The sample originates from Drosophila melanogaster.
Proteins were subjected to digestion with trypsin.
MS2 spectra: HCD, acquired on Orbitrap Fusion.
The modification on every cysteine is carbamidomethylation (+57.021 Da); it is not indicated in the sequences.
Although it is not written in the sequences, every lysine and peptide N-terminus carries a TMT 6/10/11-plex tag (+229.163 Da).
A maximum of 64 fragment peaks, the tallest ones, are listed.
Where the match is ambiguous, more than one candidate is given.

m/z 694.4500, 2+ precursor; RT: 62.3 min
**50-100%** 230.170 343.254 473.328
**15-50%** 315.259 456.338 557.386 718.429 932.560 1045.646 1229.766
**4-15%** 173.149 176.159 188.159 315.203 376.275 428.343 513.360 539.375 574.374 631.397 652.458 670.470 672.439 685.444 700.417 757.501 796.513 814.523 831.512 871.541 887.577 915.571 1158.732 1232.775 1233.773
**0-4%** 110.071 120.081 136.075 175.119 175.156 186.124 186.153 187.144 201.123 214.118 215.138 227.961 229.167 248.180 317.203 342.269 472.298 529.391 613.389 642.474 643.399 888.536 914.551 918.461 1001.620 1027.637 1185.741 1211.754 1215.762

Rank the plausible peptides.
IITISGTPK
Assignment confidence: 99%

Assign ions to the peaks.
ion	m/z
internal-IT-CO	187.144
internal-IS	201.123
internal-IT	215.138
cleaved tag	230.170
a1	315.259
b1	343.254
y1	376.275
a2	428.343
b2	456.338
y2	473.328
a3	529.391
b3-H2O	539.375
b3	557.386
y3	574.374
y4-H2O	613.389
y4	631.397
a4	642.474
b4-H2O	652.458
b4	670.470
p-H2O++	685.444
y5-H2O	700.417
y5	718.429
b5	757.501
b6-H2O	796.513
b6	814.523
y6	831.512
a7	887.577
y7-H2O	914.551
b7	915.571
y7	932.560
y8-H2O	1027.637
y8	1045.646

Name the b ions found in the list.
b1, b2, b3, b4, b5, b6 and b7.

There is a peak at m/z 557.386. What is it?
m/z 557.386 = b3; the first 3 residues (IIT), charge 1+.

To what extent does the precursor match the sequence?
The m/z calculates to 694.4499, so the error is +0.2 ppm.

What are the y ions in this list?
y1, y2, y3, y4, y5, y6, y7 and y8.